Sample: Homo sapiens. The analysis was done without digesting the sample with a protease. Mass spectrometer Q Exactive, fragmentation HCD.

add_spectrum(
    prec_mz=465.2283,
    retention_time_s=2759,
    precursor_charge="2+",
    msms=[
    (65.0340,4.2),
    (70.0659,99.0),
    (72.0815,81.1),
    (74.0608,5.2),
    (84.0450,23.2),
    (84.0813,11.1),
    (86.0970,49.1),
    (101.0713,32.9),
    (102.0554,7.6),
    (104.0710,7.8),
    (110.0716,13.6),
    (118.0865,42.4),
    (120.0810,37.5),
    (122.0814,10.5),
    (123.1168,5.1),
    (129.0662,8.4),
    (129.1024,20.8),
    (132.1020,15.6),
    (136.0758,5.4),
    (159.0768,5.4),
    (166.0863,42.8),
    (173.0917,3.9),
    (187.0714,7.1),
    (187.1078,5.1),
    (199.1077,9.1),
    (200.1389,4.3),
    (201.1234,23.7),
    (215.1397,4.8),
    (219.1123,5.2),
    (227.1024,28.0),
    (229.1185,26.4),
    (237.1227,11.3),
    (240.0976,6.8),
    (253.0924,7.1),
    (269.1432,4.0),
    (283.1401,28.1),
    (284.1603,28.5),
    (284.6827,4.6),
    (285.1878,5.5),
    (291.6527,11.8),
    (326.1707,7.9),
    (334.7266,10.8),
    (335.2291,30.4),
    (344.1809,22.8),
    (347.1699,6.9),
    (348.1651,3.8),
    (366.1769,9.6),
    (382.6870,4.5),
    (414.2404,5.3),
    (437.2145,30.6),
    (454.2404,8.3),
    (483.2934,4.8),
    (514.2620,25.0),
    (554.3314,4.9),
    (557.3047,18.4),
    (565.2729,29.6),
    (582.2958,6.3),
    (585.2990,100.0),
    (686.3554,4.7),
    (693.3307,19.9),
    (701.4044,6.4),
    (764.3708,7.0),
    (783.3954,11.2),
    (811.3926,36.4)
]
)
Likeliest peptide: HDIAQQAF, probability 0.95
PTMs: none; Calculated monoisotopic mass: 928.4403 Da; Precursor mass error: +1.9 ppm; Intensity explained: 31%; Protein: Eukaryotic translation initiation factor 3 subunit A (EIF3A, Q14152); Precursor neutral mass: 928.442 Da
Annotated peaks: y1 (166.0863); y2 (237.1227); b2 (253.0924); b3 (366.1769); b4 (437.2145); b4 2+ (219.1123); b5 (565.2729); b5 2+ (283.1401); b6 (693.3307); b6 2+ (347.1699); b7 (764.3708); b7 2+ (382.6870); b3-H2O (348.1651); imm Q-NH3 (84.0450); imm L/I (86.0970); imm Q (101.0713); imm H (110.0716); imm F (120.0810)